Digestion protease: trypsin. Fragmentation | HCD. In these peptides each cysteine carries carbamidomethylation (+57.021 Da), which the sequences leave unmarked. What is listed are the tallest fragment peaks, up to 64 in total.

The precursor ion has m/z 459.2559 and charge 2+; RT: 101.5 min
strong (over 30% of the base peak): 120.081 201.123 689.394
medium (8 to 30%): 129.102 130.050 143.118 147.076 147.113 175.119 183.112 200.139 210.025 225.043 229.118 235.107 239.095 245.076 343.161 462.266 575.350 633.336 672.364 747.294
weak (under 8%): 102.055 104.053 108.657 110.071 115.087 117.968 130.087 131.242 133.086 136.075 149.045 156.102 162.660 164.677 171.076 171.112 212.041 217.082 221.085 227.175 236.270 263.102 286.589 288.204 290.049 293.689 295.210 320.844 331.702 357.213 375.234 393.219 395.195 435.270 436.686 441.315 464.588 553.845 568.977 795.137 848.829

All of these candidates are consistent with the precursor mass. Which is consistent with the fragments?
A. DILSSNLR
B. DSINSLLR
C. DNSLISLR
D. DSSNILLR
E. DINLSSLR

It is E, DINLSSLR. Count the b and y ions that match: 4 for A, 2 for B, 3 for C, 2 for D and 8 for E.

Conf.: confident
Annotated peaks: 201.123 [a2], 689.394 [y6], 462.266 [y4], 575.350 [y5], 175.119 [y1], 229.118 [b2], 672.364 [y6-NH3], 343.161 [b3], 375.234 [y3], 288.204 [y2]